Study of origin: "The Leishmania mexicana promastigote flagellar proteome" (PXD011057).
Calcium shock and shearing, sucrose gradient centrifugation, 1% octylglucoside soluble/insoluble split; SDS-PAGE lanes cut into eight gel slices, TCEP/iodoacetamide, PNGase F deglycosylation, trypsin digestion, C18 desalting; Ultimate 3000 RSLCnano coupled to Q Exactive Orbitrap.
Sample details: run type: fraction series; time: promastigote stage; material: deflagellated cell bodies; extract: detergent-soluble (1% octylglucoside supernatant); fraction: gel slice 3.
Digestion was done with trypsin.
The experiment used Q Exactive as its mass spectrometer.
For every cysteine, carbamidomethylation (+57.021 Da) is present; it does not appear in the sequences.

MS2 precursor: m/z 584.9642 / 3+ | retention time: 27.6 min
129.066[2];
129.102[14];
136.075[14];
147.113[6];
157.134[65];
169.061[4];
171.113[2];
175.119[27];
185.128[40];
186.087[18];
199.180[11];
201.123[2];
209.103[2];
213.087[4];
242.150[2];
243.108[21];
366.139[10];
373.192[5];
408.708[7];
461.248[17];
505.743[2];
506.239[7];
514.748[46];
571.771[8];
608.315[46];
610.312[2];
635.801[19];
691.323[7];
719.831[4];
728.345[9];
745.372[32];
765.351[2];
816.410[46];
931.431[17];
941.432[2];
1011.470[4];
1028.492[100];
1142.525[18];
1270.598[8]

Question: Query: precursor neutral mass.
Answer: That works out to 1751.871 Da: (m/z − 1.00728) × 3.

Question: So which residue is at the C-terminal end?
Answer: Arginine, symbol R.

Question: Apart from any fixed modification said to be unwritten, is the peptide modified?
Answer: Negative.

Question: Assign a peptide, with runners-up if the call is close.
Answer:
1) ALIGQGANPDAHFNTAR: 0.99

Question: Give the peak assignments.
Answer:
* 175.119 = y1 +R
* 461.248 = y4 +NTA
* 608.315 = y5 +F
* 745.372 = y6 +H
* 373.192 = y6 2+
* 816.410 = y7 +A
* 408.708 = y7 2+
* 931.431 = y8 +D
* 1028.492 = y9 +P
* 514.748 = y9 2+
* 1142.525 = y10 +N
* 571.771 = y10 2+
* 1270.598 = y12 +GA
* 635.801 = y12 2+
* 728.345 = y14 2+ +GQ
* 185.128 = b2 +AL
* 1011.470 = y9-NH3
* 505.743 = y9-H2O 2+
* 506.239 = y9-NH3 2+
* 691.323 = y13-NH3 2+
* 719.831 = y14-NH3 2+
* 157.134 = a2
* 129.066 = internal GA
* 171.113 = internal IG
* 186.087 = internal GQ
* 209.103 = internal AH
* 213.087 = internal PD
* 243.108 = internal GQG

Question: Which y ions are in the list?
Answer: y1, y4, y5, y6, y7, y8, y9, y10, y12 and y14.